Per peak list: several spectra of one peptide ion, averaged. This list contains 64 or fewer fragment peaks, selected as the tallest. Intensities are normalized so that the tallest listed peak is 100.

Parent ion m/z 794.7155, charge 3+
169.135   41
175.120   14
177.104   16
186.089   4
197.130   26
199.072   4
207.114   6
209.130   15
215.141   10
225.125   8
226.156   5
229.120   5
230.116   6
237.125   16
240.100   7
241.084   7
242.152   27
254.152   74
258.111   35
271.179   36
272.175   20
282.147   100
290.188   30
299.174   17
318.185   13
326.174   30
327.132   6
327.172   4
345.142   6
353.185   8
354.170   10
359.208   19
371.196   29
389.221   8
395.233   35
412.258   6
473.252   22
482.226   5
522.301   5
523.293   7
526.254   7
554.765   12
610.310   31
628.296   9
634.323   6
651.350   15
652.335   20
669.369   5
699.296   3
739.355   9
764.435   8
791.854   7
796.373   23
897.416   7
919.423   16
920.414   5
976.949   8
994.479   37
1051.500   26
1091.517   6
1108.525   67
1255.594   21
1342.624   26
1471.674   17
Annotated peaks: 175.120 y1 | 272.175 y2 | 359.208 y3 | 473.252 y4 | 610.310 y5 | 739.355 y6 | 796.373 y7 | 897.416 y8 | 994.479 y9 | 1051.500 y10 | 526.254 y10^2+ | 1108.525 y11 | 554.765 y11^2+ | 1255.594 y12 | 628.296 y12^2+ | 1342.624 y13 | 1471.674 y14 | 791.854 y15-17^2+ | 976.949 y18-17^2+ | 282.147 b2-18 | 395.233 b3-18 | 523.293 b4-18 | 652.335 b5-18 | 230.116 int QE-28 | 240.100 int QE-18 | 242.152 int LQ | 258.111 int QE | 327.132 int QES-18 | 345.142 int QES | 353.185 int LQE-18 | 371.196 int LQE
ID: [Carboxymethyl]-QLLQELQESFGGPTGEHNSPR
Reliability: almost certain, 99%
Molecular formula: C101H156N30O37; Calculated monoisotopic mass: 2381.1248 Da; Bonds covered: 14 of 20; Source protein: Chaperone protein DnaJ (dnaJ, P08622); Taxon: Escherichia coli; Residues the ladder does not order: Q1-Q7

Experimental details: The sample was obtained from Escherichia coli. The peptide ions were fragmented by HCD.